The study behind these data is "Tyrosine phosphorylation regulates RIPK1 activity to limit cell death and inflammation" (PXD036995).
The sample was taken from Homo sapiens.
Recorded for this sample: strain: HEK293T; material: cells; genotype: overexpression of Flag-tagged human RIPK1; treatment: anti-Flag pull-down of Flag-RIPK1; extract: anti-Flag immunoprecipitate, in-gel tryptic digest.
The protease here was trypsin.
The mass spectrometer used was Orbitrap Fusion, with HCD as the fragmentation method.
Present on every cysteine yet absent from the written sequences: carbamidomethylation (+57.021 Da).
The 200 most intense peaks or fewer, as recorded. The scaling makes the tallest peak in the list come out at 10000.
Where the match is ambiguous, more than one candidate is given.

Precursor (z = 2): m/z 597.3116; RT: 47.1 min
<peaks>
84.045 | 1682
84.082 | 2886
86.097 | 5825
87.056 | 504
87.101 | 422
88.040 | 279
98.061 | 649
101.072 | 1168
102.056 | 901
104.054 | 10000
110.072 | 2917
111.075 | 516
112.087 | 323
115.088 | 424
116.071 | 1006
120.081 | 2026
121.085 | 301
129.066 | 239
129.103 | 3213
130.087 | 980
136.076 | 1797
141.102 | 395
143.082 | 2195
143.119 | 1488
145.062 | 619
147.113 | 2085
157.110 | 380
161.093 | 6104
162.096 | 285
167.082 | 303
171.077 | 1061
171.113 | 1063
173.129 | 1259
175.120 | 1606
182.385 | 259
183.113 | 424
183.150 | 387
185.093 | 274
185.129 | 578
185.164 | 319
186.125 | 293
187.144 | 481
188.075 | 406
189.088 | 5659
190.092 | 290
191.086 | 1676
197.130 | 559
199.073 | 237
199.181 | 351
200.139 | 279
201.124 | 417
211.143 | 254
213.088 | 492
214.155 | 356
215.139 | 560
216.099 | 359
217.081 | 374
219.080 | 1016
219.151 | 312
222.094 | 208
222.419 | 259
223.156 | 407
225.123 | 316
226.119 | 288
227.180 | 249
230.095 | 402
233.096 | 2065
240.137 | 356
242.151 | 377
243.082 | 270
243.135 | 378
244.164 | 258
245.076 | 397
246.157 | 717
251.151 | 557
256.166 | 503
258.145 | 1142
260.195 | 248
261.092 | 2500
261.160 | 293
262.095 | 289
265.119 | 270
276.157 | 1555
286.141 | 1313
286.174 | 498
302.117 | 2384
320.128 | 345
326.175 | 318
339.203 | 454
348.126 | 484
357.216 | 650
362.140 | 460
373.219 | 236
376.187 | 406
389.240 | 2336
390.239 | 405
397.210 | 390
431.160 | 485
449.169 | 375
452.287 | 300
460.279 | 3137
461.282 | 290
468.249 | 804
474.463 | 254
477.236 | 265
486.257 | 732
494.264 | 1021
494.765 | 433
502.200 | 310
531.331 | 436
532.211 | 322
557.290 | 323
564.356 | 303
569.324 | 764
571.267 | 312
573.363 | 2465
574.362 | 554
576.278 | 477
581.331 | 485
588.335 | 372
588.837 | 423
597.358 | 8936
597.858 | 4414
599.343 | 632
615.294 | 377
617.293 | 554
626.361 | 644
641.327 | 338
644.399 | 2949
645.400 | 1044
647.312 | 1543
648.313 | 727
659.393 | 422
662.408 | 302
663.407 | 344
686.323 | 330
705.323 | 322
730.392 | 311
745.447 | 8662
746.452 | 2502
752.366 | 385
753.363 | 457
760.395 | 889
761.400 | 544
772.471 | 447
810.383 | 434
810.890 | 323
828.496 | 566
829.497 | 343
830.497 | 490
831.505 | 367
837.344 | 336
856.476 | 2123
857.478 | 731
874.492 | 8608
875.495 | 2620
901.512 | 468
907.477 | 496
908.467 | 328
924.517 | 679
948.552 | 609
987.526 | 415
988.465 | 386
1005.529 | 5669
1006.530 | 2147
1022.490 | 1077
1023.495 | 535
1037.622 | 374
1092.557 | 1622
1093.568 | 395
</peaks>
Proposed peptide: TSMETALALEK
P(correct): 99%
Alternative assignments: none close
Modifications: none; Molecular formula: C50H88N12O19S; Precursor mass error: +6.5 ppm; Intensity explained: 60%; Bonds covered: 10 of 10; From protein: F-box only protein 22 (FBXO22, Q8NEZ5); Location: 127-137
Peaks accounted for: immonium E-H2O at 84.045 | immonium K-NH3 at 84.082 | immonium L/I at 86.097 | immonium L/I M+1 at 87.101 | immonium E at 102.056 | immonium M at 104.054 | y1-H2O+ at 129.103 | y1-NH3+ at 130.087 | y1+ at 147.113 | a2+ at 161.093 | a2+ M+1 at 162.096 | b2-H2O+ at 171.077 | int AL at 185.129 | b2+ at 189.088 | b2+ M+1 at 190.092 | int SM-CO at 191.086 | int LE-CO at 215.139 | int SM at 219.080 | int LE-H2O at 225.123 | int ME-CO at 233.096 | int ME-H2O at 243.082 | int LE at 243.135 | int ALA at 256.166 | y2-H2O+ at 258.145 | int ME at 261.092 | int ME M+1 at 262.095 | y2+ at 276.157 | int TAL at 286.174 | b3-H2O+ at 302.117 | b3+ at 320.128 | int SME at 348.126 | int TALA at 357.216 | int MET at 362.140 | y3+ at 389.240 | y3+ M+1 at 390.239 | b4-H2O+ at 431.160 | b4+ at 449.169 | y4+ at 460.279 | y4+ M+1 at 461.282 | y9-H2O++ at 494.264 | y9-H2O++ M+1 at 494.765 | b5-H2O+ at 532.211 | y5+ at 573.363 | y5+ M+1 at 574.362 | y6+ at 644.399 | y6+ M+1 at 645.400 | y7+ at 745.447 | y7+ M+1 at 746.452 | y8-H2O+ at 856.476 | y8-H2O+ M+1 at 857.478 | y8+ at 874.492 | y8+ M+1 at 875.495 | y9-H2O+ at 987.526 | y9+ at 1005.529 | y9+ M+1 at 1006.530 | y10+ at 1092.557 | y10+ M+1 at 1093.568